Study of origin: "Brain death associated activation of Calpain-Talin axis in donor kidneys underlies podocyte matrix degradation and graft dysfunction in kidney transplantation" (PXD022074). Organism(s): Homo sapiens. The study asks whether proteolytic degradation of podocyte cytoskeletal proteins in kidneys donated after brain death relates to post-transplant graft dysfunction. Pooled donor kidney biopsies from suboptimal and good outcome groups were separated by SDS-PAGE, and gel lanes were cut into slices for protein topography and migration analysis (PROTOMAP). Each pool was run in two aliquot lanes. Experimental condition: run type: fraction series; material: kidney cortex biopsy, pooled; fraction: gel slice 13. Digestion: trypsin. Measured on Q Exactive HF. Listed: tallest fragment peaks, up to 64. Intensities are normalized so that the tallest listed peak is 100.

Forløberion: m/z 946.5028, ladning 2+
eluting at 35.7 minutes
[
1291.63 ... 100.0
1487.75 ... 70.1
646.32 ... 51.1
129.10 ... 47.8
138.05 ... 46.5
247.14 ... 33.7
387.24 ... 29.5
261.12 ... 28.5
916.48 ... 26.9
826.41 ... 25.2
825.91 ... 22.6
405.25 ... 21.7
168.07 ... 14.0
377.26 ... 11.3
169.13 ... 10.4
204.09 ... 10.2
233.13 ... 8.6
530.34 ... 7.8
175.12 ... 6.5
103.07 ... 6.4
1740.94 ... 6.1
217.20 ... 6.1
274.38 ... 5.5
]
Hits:
1. KIYPVPYDQEELKNR, probability 90%
Mods: none
Formula: C86H134N22O26
Mass error: +3.7 ppm
Cleavages seen: 6 of 14
Protein's organism: Homo sapiens
Precursor neutral mass: 1890.991 Da
Assigned peaks:
ion	m/z
y1+	175.12
int. YP-CO	233.13
int. YP	261.12
a3+	377.26
b3-H2O+	387.24
b3+	405.25
y4+	530.34
y10++	646.32
y13++	825.91
y13++ isotope	826.41
y7+	916.48
y10+	1291.63
y12+	1487.75